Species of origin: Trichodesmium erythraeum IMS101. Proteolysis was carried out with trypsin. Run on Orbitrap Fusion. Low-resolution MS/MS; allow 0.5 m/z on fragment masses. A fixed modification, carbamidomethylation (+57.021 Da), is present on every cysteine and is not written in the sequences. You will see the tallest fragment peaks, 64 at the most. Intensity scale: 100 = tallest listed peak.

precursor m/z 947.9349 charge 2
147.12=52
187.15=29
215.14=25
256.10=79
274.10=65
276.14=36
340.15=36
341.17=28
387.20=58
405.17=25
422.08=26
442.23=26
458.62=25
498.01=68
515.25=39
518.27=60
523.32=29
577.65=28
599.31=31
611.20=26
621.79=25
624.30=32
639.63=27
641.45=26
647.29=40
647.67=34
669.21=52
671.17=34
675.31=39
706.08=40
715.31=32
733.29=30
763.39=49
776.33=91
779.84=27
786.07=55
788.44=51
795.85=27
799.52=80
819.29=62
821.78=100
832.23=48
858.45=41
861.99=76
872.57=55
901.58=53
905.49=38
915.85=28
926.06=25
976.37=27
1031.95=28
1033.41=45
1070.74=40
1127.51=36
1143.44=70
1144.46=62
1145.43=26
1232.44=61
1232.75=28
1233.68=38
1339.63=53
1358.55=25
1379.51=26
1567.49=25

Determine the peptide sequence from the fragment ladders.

The precursor at m/z 947.9349 with charge 2+ has a neutral mass of 1893.855 Da.

y ladder, read from the C-terminal end, beginning with water plus a proton (19.018):
y1 147.12: +128.10 = K/Q
y2 276.14: +129.02 = E
y3 405.17: +129.03 = E
y4 518.27: +113.10 = L/I
y5 647.29: +129.02 = E
y6 776.33: +129.04 = E
y7 905.49: +129.16 = E
y8 1033.41: +127.92 = K/Q
y10 1232.44: +199.03 = a gap that could be A + K/Q
y11 1379.51: +147.07 = perhaps F, or M(+15.99)
From the last y ion to the intact peptide (MH+): 515.35 = an unresolved gap

Series: b; read from: N-terminus; start: a proton (1.007):
b 274.10: +273.09 = a gap that could be C(+57.02) + L/I, or S + W
b 387.20: +113.10 = L/I

b 387.20 plus y 1379.51 differs from the neutral mass plus two protons by 129.16 = E

These singly charged ions give only part of the sequence: {273.09}LE{147.07}{199.03}(K/Q)EEELEE(K/Q). Any L could be I.

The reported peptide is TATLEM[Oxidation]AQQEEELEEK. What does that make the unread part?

273.09 = TAT (calculated 273.132)
147.07 = M[Oxidation] (calculated 147.035)
199.03 = AQ (calculated 199.096)
Total: 1893.851 Da calculated, 1893.855 Da from the precursor.

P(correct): 99%
Ion assignments: y1 = 147.12 | y2 = 276.14 | y3 = 405.17 | y4 = 518.27 | y5 = 647.29 | y6 = 776.33 | y7 = 905.49 | y8 = 1033.41 | y10 = 1232.44 | y11 = 1379.51 | y14 2+ = 861.99 | b3 = 274.10 | b4 = 387.20 | b3-H2O = 256.10